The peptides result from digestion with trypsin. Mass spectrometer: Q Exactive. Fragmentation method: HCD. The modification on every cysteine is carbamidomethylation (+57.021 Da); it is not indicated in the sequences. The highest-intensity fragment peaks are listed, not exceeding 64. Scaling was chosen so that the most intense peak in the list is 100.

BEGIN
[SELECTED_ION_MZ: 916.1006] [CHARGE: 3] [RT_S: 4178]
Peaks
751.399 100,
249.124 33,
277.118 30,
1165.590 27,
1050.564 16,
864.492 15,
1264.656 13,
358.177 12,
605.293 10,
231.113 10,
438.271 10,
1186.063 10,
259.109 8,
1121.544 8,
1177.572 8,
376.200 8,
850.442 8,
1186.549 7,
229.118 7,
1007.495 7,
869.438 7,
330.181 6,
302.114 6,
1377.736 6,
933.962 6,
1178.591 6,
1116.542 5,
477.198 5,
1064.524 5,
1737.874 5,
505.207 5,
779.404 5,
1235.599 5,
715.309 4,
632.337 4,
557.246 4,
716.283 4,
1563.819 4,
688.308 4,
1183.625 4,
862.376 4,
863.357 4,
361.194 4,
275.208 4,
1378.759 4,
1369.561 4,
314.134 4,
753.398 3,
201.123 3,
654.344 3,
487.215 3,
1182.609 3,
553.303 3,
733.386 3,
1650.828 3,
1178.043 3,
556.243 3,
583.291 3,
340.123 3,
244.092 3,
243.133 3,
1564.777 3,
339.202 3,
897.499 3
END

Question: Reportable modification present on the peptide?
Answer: No, nothing to report.

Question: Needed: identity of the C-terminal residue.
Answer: The residue is lysine (K).

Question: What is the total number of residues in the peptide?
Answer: Peptide length = 23 residues.

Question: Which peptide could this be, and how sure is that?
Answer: EFVENNFESSGELVDWIPTDYKK
Reliability: 99%
Alternatives: none close

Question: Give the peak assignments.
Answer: 201.123 = int VE-CO, 229.118 = int VE, 243.133 = int EL, 244.092 = int EN, 249.124 = a2, 259.109 = b2-H2O, 275.208 = y2, 277.118 = b2, 302.114 = int DW, 314.134 = int PTD, 358.177 = b3-H2O, 376.200 = y6²⁺, 438.271 = y3, 477.198 = int PTDY, 487.215 = b4-H2O, 505.207 = int ENNF, 553.303 = y4, 583.291 = y9²⁺, 605.293 = int PTDYK, 654.344 = y5, 715.309 = b6-H2O, 716.283 = b6-NH3, 733.386 = y6-H2O, 751.399 = y6, 862.376 = b7-H2O, 863.357 = b7-NH3, 864.492 = y7, 869.438 = y15²⁺, 933.962 = y16²⁺, 1007.495 = y17²⁺, 1050.564 = y8, 1064.524 = y18²⁺, 1121.544 = y19²⁺, 1165.590 = y9, 1186.063 = y20²⁺, 1235.599 = y21²⁺, 1264.656 = y10, 1369.561 = b12, 1377.736 = y11, 1563.819 = y13, 1650.828 = y14, 1737.874 = y15

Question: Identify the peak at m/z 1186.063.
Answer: m/z 1186.063 is y20²⁺: the last 20 residues (ENNFESSGELVDWIPTDYKK), charge 2+.

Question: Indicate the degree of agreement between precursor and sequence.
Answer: The m/z calculates to 916.1009, so the error is -0.4 ppm.